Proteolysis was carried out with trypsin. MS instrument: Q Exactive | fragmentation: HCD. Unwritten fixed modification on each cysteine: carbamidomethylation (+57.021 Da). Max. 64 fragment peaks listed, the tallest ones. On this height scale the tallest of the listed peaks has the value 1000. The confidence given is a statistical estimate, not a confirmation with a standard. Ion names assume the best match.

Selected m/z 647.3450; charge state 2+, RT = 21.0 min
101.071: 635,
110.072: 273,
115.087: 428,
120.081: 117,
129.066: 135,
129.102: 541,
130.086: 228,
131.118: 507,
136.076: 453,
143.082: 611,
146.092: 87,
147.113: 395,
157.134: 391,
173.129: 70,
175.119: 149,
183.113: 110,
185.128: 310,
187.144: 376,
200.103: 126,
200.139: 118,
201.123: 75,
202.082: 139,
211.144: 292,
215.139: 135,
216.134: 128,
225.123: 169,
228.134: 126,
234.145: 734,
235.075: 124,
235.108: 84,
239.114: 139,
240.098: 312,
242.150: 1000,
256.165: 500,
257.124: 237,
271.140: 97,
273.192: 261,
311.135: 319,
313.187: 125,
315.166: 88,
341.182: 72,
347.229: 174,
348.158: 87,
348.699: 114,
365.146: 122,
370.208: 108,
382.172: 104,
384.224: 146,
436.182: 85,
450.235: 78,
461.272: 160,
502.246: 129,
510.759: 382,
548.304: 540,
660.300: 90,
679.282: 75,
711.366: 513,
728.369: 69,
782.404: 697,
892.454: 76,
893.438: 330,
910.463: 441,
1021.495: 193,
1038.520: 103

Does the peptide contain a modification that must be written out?
No, nothing to report.

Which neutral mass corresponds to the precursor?
1292.675 Da, the result of (m/z minus 1.00728) times 2.

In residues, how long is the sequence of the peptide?
Its length is 12 residues.

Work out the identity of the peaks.
y1 at 147.113; y2 at 234.145; y3 at 347.229; y4 at 461.272; y5 at 548.304; y6 at 711.366; y7 at 782.404; y8 at 910.463; y9 at 1038.520; b2 at 143.082; b3 at 256.165; b4 at 384.224; y1-H2O at 129.102; y1-NH3 at 130.086; y2-H2O at 216.134; y8-H2O at 892.454; y8-NH3 at 893.438; y9-NH3 at 1021.495; y9-H2O++ at 510.759; b7-H2O at 728.369; a2 at 115.087; int(AL-CO) at 157.134; int(IS-CO) at 173.129; int(IS-H2O) at 183.113; int(AL) at 185.128; int(QA) at 200.103; int(NI-CO) at 200.139; int(IS) at 201.123; int(SN) at 202.082; int(NI) at 228.134; int(AY) at 235.108; int(LQ) at 242.150; int(QQ) at 257.124; int(ALQ) at 313.187; int(SNI) at 315.166; int(YSN) at 365.146; int(LQQ) at 370.208; int(AYSN) at 436.182; imm Q at 101.071; imm Y at 136.076

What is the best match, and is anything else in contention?
AALQQAYSNISK
Probability correct: 99%
Lower-ranked matches: none found

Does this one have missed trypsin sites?
It has none.

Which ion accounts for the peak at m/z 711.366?
Ion: y6. m/z: 711.366. Corresponds to the last 6 residues (YSNISK), charge 1+.

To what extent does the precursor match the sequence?
The expected m/z is 647.3435, making the error +2.3 ppm.

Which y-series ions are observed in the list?
y1, y2, y3, y4, y5, y6, y7, y8 and y9.